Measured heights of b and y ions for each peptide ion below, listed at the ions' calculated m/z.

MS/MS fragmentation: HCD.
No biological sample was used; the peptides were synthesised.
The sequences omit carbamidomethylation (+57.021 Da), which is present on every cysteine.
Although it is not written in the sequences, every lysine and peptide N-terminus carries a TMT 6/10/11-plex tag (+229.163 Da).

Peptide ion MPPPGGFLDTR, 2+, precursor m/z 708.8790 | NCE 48
276.167 100 y2 | 361.211 26 b1 | 175.119 24 y1 | 862.442 9 y8 | 765.389 8 y7 |
458.263 5 b2 | 766.412 4 b6 | 1056.547 4 y10 | 959.495 3 y9 | 391.194 2 y3 |
431.725 2 y8 2+ | 708.367 2 y6 | 504.278 1 y4

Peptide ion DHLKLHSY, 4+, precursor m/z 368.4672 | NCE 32
476.803 100 b4 2+ | 482.256 66 b2 | 533.345 49 b5 2+ | 345.197 47 b1 | 182.081 30 y1 |
318.204 28 b4 3+ | 241.632 15 b2 2+ | 269.113 12 y2 | 595.340 7 b3 | 355.899 5 b5 3+ |
430.596 5 b7 3+ | 298.174 4 b3 2+ | 406.172 3 y3 | 438.761 2 y5 2+ | 495.303 2 y6 2+ |
519.256 2 y4

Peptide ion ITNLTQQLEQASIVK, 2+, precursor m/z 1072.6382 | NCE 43
558.345 100 b3 | 343.254 85 b1 | 376.276 81 y1 | 671.429 51 b4 | 444.302 49 b2 |
475.344 43 y2 | 772.477 33 b5 | 900.535 22 b6 | 675.460 17 y4 | 1028.594 17 b7 |
746.497 13 y5 | 588.428 11 y3 | 874.556 7 y6 | 1141.678 5 b8 | 1270.720 4 b9 |
1003.599 3 y7 | 1116.683 2 y8 | 1398.779 2 b10 | 1244.741 1 y9